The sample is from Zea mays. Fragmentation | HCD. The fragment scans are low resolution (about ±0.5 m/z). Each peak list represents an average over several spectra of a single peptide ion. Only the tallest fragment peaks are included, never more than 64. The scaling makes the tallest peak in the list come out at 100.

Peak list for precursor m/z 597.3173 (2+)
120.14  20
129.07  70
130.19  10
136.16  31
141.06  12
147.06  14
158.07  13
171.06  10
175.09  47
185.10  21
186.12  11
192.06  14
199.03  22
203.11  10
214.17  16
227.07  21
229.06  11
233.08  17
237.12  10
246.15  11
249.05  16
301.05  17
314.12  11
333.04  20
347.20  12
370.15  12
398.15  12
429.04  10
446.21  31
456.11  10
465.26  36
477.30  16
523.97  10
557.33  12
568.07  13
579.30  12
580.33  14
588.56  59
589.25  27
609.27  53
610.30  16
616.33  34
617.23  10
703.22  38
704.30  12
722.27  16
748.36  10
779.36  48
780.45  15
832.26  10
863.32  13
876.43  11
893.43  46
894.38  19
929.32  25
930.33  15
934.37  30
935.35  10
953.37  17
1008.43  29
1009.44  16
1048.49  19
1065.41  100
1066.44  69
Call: KGDNGLYLSAR, probability 0.99
Calculated monoisotopic mass: 1192.6200 Da
Intensity explained: 51%
Order not fixed by the main ion series: none
Identified fragments: 136.16: Y immonium, 158.07: a2+ or y1-NH3+, 175.09: y1+, 229.06: y2-NH3+, 246.15: y2+, 301.05: b3+, 333.04: y3+, 398.15: b4-NH3+, 446.21: y4+, 588.56: parent-H2O++, 609.27: y5+, 610.30: y5+ iso1, 722.27: y6+, 748.36: b7+, 779.36: y7+, 780.45: y7+ iso1, 876.43: y8-NH3+, 893.43: y8+, 894.38: y8+ iso1, 1008.43: y9+, 1009.44: y9+ iso1, 1048.49: y10-NH3+, 1065.41: y10+, 1066.44: y10+ iso1